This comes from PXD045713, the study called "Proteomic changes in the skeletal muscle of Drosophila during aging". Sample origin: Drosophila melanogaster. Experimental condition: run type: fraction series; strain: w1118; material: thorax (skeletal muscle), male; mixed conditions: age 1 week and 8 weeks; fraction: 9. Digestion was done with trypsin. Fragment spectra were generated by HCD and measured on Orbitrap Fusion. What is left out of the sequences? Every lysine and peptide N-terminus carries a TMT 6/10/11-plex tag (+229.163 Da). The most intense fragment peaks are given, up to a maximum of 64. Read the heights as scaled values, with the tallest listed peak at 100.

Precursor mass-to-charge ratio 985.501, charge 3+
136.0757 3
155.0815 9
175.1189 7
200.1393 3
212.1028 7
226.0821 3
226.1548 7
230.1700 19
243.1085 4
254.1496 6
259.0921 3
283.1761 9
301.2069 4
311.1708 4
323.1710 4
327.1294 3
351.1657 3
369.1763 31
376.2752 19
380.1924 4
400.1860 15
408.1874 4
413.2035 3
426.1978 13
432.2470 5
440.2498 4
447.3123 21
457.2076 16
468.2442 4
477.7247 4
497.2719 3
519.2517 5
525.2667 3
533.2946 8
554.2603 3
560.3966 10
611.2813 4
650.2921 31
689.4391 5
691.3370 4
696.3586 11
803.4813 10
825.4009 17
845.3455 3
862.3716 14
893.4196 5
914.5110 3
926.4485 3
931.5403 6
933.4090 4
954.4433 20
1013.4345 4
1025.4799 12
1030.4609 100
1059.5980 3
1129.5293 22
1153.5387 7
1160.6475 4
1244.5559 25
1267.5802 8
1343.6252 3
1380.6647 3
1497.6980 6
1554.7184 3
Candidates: {"AMTYEEAQNIIDDATQQNEIAK": "near certain, 99%"}
Calculated monoisotopic mass: 2953.4745 Da
Explained intensity: 33%
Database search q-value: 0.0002
Observed mass: 2953.481 Da
Order taken from the database: I11-A14
Fragment matches:
| m/z | ion |
|---|---|
| 376.2752 | y(1) |
| 447.3123 | y(2) |
| 560.3966 | y(3) |
| 689.4391 | y(4) |
| 803.4813 | y(5) |
| 931.5403 | y(6) |
| 1059.5980 | y(7) |
| 1160.6475 | y(8) |
| 301.2069 | b(1) |
| 432.2470 | b(2) |
| 533.2946 | b(3) |
| 696.3586 | b(4) |
| 825.4009 | b(5) |
| 954.4433 | b(6) |
| 1025.4799 | b(7) |
| 1153.5387 | b(8) |
| 1267.5802 | b(9) |
| 1380.6647 | b(10) |
| 914.5110 | y(6)-17 |
| 926.4485 | a(6) |
| 136.0757 | Y immonium |
| 230.1700 | intact tag |